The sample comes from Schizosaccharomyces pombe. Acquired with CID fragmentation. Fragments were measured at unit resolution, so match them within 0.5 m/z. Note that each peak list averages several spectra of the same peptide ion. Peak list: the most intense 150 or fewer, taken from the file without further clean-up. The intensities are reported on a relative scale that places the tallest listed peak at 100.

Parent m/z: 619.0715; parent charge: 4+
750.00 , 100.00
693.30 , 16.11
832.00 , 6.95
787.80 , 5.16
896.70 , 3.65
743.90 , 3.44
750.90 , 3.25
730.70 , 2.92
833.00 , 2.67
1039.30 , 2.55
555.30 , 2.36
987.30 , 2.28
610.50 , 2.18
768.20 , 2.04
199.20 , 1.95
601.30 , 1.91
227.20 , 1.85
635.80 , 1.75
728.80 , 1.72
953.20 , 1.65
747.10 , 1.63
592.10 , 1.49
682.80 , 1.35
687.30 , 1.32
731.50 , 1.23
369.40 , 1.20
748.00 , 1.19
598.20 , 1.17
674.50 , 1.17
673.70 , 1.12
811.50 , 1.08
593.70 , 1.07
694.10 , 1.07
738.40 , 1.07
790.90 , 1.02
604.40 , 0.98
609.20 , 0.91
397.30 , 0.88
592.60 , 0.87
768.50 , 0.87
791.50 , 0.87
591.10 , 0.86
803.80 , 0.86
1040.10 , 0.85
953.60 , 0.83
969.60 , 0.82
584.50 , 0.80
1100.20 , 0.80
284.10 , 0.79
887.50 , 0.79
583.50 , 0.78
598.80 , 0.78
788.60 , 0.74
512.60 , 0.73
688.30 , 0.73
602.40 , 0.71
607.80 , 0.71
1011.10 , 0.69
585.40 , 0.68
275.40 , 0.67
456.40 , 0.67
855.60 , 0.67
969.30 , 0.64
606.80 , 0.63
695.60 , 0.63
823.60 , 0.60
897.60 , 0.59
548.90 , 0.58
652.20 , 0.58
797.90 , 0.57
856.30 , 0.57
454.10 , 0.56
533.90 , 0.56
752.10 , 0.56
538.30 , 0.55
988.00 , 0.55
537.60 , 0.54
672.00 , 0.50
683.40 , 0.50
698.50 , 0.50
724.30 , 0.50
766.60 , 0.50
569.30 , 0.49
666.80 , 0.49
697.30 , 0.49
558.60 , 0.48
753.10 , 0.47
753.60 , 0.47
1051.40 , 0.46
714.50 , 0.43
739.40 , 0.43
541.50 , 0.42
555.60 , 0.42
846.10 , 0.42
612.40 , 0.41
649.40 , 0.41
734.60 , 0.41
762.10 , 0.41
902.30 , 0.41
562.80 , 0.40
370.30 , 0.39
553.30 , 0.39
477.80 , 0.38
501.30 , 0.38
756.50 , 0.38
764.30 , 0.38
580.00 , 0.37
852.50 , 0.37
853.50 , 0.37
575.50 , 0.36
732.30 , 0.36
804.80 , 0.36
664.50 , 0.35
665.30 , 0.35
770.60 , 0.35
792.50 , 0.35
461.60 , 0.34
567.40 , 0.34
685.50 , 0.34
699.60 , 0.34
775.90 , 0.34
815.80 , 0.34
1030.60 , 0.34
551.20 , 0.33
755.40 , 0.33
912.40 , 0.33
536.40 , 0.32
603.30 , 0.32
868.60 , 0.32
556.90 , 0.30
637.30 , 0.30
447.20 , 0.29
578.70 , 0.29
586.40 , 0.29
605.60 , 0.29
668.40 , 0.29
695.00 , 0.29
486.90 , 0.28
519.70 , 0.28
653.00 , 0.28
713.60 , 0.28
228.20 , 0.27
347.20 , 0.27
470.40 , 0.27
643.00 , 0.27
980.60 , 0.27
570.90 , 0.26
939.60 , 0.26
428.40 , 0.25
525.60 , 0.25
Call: LLGLGDLEGLM[Oxidation]EHVQSLDFDKK
Assignment confidence: 0.90
PTMs: oxidation on M11
Elemental formula: C109H177N27O36S
Calculated mass: 2472.2570 Da
Share of listed intensity explained: 56%
Bonds covered: 5 of 21
Protein match: Signal recognition particle subunit SRP54 (srp54, P21565)
Organism: Schizosaccharomyces pombe
Stretches of unproven order: G5-L7, G9-K22
Matched peaks:
y(14)++ 832.00
y(14)+++ 555.30
y(15)++ 896.70
y(18)++ 1039.30
y(18)+++ 693.30
y(19)+++ 730.70
y(20)+++ 750.00